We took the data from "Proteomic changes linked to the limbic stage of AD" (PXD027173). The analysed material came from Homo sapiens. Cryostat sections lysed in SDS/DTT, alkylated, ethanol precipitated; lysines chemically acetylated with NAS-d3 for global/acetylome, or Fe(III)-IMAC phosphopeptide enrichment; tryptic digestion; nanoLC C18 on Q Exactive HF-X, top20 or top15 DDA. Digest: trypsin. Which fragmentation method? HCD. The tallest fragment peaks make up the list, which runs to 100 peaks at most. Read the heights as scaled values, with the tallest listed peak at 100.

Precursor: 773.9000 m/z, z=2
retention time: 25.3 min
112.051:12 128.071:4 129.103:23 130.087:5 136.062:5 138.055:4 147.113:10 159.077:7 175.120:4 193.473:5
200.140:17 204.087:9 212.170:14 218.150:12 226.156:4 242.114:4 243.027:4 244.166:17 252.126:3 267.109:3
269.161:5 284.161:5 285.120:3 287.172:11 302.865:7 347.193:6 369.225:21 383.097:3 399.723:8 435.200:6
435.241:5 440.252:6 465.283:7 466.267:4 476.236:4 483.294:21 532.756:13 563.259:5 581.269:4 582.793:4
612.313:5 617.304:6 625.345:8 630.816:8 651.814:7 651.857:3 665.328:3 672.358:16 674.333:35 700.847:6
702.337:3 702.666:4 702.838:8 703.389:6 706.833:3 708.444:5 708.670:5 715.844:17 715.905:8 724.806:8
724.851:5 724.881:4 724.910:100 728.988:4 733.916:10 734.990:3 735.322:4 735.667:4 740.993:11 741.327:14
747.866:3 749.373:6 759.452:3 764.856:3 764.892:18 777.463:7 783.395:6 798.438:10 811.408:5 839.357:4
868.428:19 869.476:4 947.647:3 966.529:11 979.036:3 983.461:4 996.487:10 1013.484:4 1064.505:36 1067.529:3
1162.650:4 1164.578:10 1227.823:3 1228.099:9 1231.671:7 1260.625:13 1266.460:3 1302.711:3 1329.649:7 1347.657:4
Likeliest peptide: AKSPVPKS(ph)PVEEAK, probability 0.99
PTMs: phosphorylation on S8
Elemental formula: C65H112N17O24P
Cleavages seen: 9 of 13
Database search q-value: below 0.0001
Source protein: Neurofilament medium polypeptide (NEFM, P07197)
Residues: 678-691
Neutral mass: 1545.785 Da
Matched peaks:
  129.103 y1-18
  130.087 y1-17
  147.113 y1
  200.140 b2
  218.150 y2
  226.156 PK internal
  269.161 b3-18
  284.161 SPV internal
  287.172 b3
  347.193 y3
  435.241 y8-98^2
  465.283 b5-18
  466.267 b5-17
  476.236 y4
  483.294 b5
  532.756 y9^2
  625.345 y12-98^2
  630.816 y11^2
  651.857 b13-98^2
  665.328 b12^2
  672.358 y6
  674.333 y12^2
  700.847 b13^2
  708.444 b7
  724.910 p-98^2
  764.892 p-18^2
  777.463 b8-98
  839.357 y7
  869.476 y8-98
  966.529 y9-98
  1064.505 y9
  1162.650 y11-98
  1231.671 b12-98
  1260.625 y11
  1302.711 b13-98
  1329.649 b12
  1347.657 y12